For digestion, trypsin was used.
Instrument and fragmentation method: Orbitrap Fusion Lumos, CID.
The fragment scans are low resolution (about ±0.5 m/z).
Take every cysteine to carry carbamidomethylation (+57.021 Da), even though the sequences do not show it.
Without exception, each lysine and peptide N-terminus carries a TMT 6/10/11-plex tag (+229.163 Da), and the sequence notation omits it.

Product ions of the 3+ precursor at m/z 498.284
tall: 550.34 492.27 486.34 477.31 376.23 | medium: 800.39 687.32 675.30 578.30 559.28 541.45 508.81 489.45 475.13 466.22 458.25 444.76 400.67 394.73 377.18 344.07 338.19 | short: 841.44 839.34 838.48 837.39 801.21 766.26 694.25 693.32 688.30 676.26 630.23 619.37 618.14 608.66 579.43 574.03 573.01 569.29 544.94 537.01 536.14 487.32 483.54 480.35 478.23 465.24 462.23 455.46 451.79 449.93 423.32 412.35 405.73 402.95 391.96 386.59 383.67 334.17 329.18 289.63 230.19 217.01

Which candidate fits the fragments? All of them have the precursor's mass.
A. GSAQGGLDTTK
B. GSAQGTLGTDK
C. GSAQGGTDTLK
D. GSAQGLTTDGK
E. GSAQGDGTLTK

Choice A, GSAQGGLDTTK. The number of matched b and y ions is 10 for A, 4 for B, 6 for C, 5 for D and 5 for E.

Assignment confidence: very high
Annotated peaks: 289.63 (y3++) | 376.23 (y1) | 377.18 (y1 13C) | 400.67 (b7++) | 458.25 (b8++) | 477.31 (y2) | 478.23 (y2 13C) | 492.27 (p-H2O+++) | 508.81 (b9++) | 550.34 (b10-H2O++) | 559.28 (b10++) | 578.30 (y3) | 579.43 (y3 13C) | 630.23 (b5) | 675.30 (y4-H2O) | 676.26 (y4-H2O 13C) | 687.32 (b6) | 688.30 (b6 13C) | 693.32 (y4) | 694.25 (y4 13C) | 800.39 (b7) | 801.21 (b7 13C)